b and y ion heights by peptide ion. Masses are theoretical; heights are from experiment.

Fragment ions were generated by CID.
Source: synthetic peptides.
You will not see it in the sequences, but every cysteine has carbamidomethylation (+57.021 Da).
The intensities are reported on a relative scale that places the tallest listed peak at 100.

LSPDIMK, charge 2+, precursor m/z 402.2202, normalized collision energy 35
147.113 1 y1
201.123 37 b2
278.153 1 y2
302.162 19 y5^2
345.678 1 y6^2
391.237 1 y3
413.203 1 b4
506.264 1 y4
526.287 1 b5
603.317 100 y5
657.328 1 b6
690.349 4 y6

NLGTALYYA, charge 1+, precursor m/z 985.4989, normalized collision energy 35
386.203 1 b4
416.182 2 y3
457.241 6 b5
529.266 3 y4
570.325 41 b6
600.303 8 y5
701.350 2 y6
733.388 88 b7
758.372 16 y7
871.456 11 y8
896.451 100 b8

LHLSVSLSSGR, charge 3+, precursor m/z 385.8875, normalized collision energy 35
160.090 1 y3^2
175.119 2 y1
203.606 17 y4^2
226.137 1 b4^2
232.140 13 y2
251.150 10 b2
260.148 20 y5^2
275.671 2 b5^2
303.664 13 y6^2
319.172 49 y3
319.187 49 b6^2
353.198 4 y7^2
364.234 3 b3
375.729 55 b7^2
396.714 2 y8^2
406.204 100 y4
419.245 42 b8^2
451.266 2 b4
462.761 7 b9^2
491.272 3 b10^2
519.289 11 y5
521.786 2 y10^2
550.335 15 b5
606.321 2 y6
637.367 25 b6
705.389 1 y7
750.451 9 b7
837.483 1 b8

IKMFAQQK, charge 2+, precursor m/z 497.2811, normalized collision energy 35
147.113 1 y1
242.186 17 b2
275.171 1 y2
311.171 1 y5^2
360.199 1 b6^2
373.227 8 b3
403.230 2 y3
424.228 1 b7^2
440.739 23 y7^2
474.267 12 y4
520.295 2 b4
591.332 2 b5
621.336 25 y5
719.391 2 b6
752.376 100 y6
847.449 5 b7
880.471 2 y7

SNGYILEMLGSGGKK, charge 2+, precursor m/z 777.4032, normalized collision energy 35
259.104 6 b3
275.208 1 y2
332.229 2 y3
389.218 5 y8^2
389.251 5 y4
422.167 12 b4
453.739 2 y9^2
476.283 10 y5
510.281 1 y10^2
533.304 39 y6
535.251 9 b5
566.823 4 y11^2
646.388 39 y7
648.335 25 b6
648.355 25 y12^2
676.866 60 y13^2
704.350 10 b14^2
906.471 59 y9
908.418 8 b8
1019.555 100 y10
1021.502 10 b9
1078.524 5 b10
1132.639 57 y11
1165.556 2 b11
1222.577 1 b12
1279.599 3 b13
1295.703 4 y12
1352.724 3 y13
1407.694 8 b14

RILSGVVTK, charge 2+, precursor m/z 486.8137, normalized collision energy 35
147.113 7 y1
248.160 37 y2
264.169 1 b5^2
270.192 1 b2
313.703 1 b6^2
347.229 11 y3
363.237 1 b7^2
383.277 3 b3
413.761 18 b8^2
446.297 1 y4
470.309 2 b4
503.319 1 y5
527.330 8 b5
590.351 3 y6
626.398 52 b6
703.435 4 y7
725.467 100 b7
816.519 6 y8
826.515 39 b8

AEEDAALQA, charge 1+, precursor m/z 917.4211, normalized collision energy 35
330.130 2 b3
331.198 2 y3
402.235 3 y4
445.157 3 b4
473.272 2 y5
516.194 5 b5
587.231 33 b6
588.299 2 y6
700.315 100 b7
717.341 5 y7
828.373 85 b8
846.384 1 y8

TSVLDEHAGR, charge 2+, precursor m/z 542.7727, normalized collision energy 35
175.119 3 y1
189.087 6 b2
232.140 11 y2
285.143 2 y5^2
288.155 17 b3
303.178 21 y3
342.657 8 y6^2
391.688 1 b7^2
399.199 31 y7^2
401.239 7 b4
427.206 1 b8^2
440.236 38 y4
448.733 100 y8^2
455.717 1 b9^2
492.249 20 y9^2
516.266 10 b5
569.279 43 y5
645.309 3 b6
684.306 98 y6
782.368 14 b7
797.390 94 y7
853.405 15 b8
896.458 21 y8
910.427 5 b9
983.490 1 y9